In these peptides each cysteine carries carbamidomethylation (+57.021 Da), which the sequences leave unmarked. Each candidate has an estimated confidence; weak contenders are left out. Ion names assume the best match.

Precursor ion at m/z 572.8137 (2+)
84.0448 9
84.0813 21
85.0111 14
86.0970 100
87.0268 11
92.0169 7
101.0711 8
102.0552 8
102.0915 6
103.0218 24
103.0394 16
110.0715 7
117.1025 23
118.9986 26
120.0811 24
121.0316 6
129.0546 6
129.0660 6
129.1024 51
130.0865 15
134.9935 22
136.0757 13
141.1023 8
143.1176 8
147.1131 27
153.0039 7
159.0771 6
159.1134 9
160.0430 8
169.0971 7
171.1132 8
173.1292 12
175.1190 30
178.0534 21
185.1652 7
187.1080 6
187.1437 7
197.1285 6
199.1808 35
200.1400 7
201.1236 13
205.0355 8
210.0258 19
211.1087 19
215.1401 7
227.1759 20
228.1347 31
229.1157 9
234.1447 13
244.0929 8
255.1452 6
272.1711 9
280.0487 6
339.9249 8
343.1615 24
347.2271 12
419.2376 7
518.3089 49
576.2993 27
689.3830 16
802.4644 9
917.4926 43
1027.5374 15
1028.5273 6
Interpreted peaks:
ion	m/z
immonium Q-NH3	84.0448
immonium K-NH3	84.0813
immonium L/I	86.0970
immonium Q	101.0711
y1-H2O	129.1024
y1-NH3	130.0865
y1	147.1131
a2	200.1400
b2-NH3	211.1087
b2	228.1347
y2	234.1447
b3	343.1615
y3	347.2271
y5	576.2993
y6	689.3830
y7	802.4644
y8	917.4926
y9-H2O	1027.5374
y9-NH3	1028.5273
Match: VQDLINDLSK
Certainty: 99%
Molecular formula: C49H85N13O18; Precursor mass error: -0.6 ppm; Backbone bonds with an ion: 7 of 9; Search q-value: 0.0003; Taxon: Saccharomyces cerevisiae; Measured neutral mass: 1143.613 Da; Order taken from the database: V1-Q2, N6-D7

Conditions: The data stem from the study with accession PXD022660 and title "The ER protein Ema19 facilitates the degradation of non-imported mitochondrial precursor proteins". The study covers Chlamydomonas reinhardtii and Saccharomyces cerevisiae. Yeast grown in full glucose medium, glass-bead lysis, GFP-Trap pull-down, on-bead trypsin digest, C18 stage tips; 30 cm C18 column, 90 min gradient, Q Exactive HF, data-dependent top15 HCD. Conditions of this sample: material: cell lysate; medium: full medium with 2% glucose; extract: GFP-Trap co-immunoprecipitation, on-bead tryptic digest. Enzyme used for proteolysis: trypsin. Measured on Q Exactive HF. The peak lists were processed by MaxQuant, which moves fragments of known charge to their 1+ m/z.